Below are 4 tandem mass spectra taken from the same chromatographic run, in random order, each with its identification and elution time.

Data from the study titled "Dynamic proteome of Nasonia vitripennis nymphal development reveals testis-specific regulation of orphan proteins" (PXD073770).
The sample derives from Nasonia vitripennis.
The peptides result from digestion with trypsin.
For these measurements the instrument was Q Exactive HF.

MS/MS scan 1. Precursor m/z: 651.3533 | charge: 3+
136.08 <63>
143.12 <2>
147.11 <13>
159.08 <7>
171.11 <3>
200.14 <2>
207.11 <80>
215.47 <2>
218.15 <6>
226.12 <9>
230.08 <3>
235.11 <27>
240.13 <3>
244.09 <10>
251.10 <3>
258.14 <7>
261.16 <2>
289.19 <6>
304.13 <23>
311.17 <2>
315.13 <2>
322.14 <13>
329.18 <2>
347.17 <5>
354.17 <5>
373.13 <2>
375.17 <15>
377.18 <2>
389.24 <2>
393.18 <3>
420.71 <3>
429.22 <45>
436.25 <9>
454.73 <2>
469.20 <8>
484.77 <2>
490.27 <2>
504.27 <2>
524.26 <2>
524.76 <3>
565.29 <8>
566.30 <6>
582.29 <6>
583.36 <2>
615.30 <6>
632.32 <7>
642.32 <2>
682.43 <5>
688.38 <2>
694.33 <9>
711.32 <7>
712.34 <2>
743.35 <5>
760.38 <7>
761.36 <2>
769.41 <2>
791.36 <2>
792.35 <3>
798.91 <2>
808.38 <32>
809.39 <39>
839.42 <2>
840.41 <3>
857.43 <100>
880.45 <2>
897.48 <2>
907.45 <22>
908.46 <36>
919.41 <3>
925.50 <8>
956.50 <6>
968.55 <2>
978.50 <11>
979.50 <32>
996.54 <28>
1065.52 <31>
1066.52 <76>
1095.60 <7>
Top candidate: LKNVQVN(+0.98)GAAVPQQDLEK (0.95)
Assigned peaks:
147.11,y1
244.09,N(+0.98)GA internal
258.14,y2-18
315.13,N(+0.98)GAA internal
354.17,PQQ internal
389.24,y3
420.71,y7-17^2
429.22,y7^2
469.20,PQQD internal
490.27,b10-17^2
504.27,y4
582.29,PQQDL internal
583.36,b5
615.30,y5-17
632.32,y5
682.43,b6
743.35,y6-17
760.38,y6
798.91,y15^2
839.42,y7-18
840.41,y7-17
857.43,y7
925.50,b9
956.50,y8
968.55,a10
996.54,b10
1095.60,b11
Elution time: 40.0 minutes

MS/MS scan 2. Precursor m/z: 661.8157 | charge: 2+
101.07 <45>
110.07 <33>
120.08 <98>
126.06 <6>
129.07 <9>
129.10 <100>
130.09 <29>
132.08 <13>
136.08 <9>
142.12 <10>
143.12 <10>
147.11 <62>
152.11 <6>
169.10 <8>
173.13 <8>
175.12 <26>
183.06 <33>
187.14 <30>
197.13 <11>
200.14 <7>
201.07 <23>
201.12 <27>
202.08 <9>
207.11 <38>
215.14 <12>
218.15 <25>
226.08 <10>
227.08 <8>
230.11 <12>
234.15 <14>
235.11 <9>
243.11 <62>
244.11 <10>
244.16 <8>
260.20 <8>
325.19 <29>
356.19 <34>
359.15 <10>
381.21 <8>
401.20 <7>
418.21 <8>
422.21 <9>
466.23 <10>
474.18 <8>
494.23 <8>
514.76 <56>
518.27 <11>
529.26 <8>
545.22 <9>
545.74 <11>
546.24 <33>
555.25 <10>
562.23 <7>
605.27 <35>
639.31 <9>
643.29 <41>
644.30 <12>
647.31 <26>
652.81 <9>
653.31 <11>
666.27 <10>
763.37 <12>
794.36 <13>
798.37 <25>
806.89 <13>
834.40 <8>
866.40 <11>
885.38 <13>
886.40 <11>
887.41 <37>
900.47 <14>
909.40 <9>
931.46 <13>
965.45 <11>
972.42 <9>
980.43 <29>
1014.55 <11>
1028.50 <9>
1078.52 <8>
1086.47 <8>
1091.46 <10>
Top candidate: LTQADKDDW(+31.99)AK (0.90)
Assigned peaks:
101.07,immonium Q
129.10,y1-18
130.09,y1-17
147.11,y1
187.14,a2
197.13,b2-18
200.14,y2-18
201.12,y2-17
215.14,b2
218.15,y2
325.19,b3-18
359.15,DKD internal
418.21,y3-18
474.18,DKDD internal
529.26,b5
545.74,y9-18^2
546.24,y9-17^2
605.27,y10^2
652.81,parent-18^2
653.31,parent-18^2 M+1
666.27,y5
794.36,y6
887.41,b8
909.40,y7
980.43,y8
1091.46,y9-17
Elution time: 22.7 minutes

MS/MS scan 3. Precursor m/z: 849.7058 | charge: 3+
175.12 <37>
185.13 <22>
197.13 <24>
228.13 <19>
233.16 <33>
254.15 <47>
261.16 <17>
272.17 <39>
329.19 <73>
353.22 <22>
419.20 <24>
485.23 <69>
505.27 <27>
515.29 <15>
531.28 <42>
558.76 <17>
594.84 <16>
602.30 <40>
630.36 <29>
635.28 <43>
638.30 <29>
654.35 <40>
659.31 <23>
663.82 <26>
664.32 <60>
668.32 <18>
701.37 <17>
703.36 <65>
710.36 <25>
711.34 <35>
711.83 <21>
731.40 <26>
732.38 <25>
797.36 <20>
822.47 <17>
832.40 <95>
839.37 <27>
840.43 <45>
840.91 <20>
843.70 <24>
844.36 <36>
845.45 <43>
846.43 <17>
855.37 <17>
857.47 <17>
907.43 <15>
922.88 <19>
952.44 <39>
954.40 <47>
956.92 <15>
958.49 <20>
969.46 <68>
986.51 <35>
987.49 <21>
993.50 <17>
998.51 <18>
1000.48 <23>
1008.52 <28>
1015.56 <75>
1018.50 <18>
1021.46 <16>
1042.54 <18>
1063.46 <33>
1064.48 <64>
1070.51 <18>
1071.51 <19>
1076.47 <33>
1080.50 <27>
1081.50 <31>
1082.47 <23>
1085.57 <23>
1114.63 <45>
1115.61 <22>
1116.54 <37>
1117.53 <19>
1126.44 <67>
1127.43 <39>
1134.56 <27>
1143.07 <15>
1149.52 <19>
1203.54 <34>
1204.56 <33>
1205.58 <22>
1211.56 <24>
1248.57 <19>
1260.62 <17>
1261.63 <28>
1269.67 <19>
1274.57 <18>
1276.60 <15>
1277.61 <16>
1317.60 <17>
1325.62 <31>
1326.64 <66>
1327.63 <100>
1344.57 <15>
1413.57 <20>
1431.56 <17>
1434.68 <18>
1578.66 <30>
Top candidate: RFDTDGFN(+0.98)GDFASFHETGC(+57.02)IPR (0.99)
Assigned peaks:
175.12,y1
272.17,y2
419.20,b3
485.23,y8^2
558.76,y9^2
602.30,y5
635.28,b5
703.36,y6
711.34,y12^2
797.36,y14^2
832.40,y7
839.37,b7
843.70,parent-18^3
922.88,b16^2
952.44,y8-17
954.40,b8
956.92,y17^2
969.46,y8
1116.54,y9
1126.44,b10
1203.54,y10
1274.57,y11
1344.57,b12
1413.57,b13-18
1431.56,b13
1578.66,b14
Elution time: 67.5 minutes

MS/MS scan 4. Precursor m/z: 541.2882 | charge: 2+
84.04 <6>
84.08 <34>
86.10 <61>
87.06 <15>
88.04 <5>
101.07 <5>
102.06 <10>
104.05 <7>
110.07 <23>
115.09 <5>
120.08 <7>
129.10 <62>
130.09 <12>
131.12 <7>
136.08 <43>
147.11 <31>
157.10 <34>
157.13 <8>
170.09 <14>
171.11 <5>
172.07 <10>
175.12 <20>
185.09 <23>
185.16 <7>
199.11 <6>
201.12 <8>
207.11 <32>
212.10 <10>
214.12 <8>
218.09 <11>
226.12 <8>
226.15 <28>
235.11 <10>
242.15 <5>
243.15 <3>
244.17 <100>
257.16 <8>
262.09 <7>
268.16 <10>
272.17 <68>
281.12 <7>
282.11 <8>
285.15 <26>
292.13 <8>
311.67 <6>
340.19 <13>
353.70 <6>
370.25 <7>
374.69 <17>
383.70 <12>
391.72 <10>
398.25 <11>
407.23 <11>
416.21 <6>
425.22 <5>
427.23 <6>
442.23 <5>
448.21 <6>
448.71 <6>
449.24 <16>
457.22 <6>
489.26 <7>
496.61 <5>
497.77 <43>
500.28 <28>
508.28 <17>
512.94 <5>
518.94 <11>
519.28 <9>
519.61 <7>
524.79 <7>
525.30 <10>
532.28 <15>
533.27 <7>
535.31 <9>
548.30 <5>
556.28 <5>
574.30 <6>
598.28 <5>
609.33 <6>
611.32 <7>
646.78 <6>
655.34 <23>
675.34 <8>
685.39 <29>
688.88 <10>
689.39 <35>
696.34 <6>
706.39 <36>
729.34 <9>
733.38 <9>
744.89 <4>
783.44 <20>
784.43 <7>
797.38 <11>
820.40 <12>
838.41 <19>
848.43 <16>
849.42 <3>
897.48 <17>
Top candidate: SPNKFTYPK (0.99)
Assigned peaks:
84.08,immonium K-17
87.06,immonium N
120.08,immonium F
129.10,y1-18
130.09,y1-17
136.08,immonium Y
147.11,y1
157.10,a2
185.09,b2
214.12,b4^2
226.15,y2-18
244.17,y2
281.12,b3-18
282.11,b3-17
407.23,y3
427.23,b4
449.24,y7^2
489.26,y8-17^2
497.77,y8^2
508.28,y4
532.28,parent-18^2
556.28,b5-18
574.30,b5
655.34,y5
675.34,b6
783.44,y6
820.40,b7-18
838.41,b7
897.48,y7
Elution time: 21.9 minutes